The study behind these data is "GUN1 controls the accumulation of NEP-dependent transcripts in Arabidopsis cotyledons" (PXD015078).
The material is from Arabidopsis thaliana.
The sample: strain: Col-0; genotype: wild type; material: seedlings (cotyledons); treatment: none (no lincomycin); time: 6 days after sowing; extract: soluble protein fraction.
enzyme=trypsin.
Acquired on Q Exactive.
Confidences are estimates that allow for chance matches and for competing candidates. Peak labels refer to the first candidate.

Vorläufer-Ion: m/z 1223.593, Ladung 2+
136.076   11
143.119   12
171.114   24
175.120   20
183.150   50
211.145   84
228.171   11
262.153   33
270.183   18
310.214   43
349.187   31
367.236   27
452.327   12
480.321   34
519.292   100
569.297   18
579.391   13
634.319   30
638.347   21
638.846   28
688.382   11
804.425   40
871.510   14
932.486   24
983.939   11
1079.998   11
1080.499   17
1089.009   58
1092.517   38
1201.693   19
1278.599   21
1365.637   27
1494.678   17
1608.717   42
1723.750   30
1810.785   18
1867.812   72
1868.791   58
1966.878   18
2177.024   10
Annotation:
ion	m/z
a2	143.119
b2	171.114
y1	175.120
int(PL-CO)	183.150
int(PL)	211.145
y2	262.153
b3	270.183
int(LVP)	310.214
y3	349.187
b4	367.236
a5	452.327
b5	480.321
y5	519.292
int(PLVGSN[Deamidated])	569.297
b6	579.391
y6	634.319
y8	804.425
y9	932.486
y18^2	983.939
y20-H2O^2	1079.998
y20-NH3^2	1080.499
y20^2	1089.009
y10	1092.517
y11	1278.599
y12	1365.637
y13	1494.678
y14	1608.717
y15	1723.750
y16	1810.785
y17	1867.812
y18	1966.878
y20	2177.024
Possible sequences: {"GLVPLVGSN[Deamidated]NESWC[Carbamidomethyl]QGLDGLSSR": "95%"}
PTMs: deamidation on N9 and carbamidomethylation on C14; Calculated monoisotopic mass: 2445.1594 Da; Bond coverage: 19 of 22; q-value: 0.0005; Precursor neutral mass: 2445.171 Da; Stretches of unproven order: G1-L2, G16-L17, G19-L20